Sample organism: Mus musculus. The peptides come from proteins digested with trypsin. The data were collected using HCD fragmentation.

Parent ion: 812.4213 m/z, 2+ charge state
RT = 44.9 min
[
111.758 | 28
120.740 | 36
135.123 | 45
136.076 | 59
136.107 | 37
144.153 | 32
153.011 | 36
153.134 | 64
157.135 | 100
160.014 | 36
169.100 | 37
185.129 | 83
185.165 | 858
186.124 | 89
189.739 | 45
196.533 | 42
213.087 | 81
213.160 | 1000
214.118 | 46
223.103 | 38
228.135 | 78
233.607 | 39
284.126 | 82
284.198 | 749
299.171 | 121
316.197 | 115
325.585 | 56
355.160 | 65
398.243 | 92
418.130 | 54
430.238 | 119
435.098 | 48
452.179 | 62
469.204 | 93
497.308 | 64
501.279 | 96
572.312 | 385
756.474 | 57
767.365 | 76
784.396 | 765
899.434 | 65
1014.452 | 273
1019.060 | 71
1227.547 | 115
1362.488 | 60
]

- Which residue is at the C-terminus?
  Lysine, K.

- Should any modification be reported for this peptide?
  Yes, list a heavy SILAC label on K15.

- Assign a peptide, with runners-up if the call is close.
  VIAINVDDPDAANYK(+6) (confidence 99%)

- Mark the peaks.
  213.16,b2
185.17,a2
784.40,y7
284.20,b3
572.31,y5
1014.45,y9
299.17,y2-NH3
430.24,y3
316.20,y2
157.14,internal IA-CO
501.28,y4
469.20,internal PDAAN
398.24,internal AINV
186.12,internal NV-CO
185.13,internal IA
284.13,internal PDA
213.09,internal DP
228.14,internal IN
767.37,y7-NH3
355.16,internal PDAA
153.13,y1
136.08,imm(Y)
214.12,internal NV
135.12,y1-H2O
136.11,y1-NH3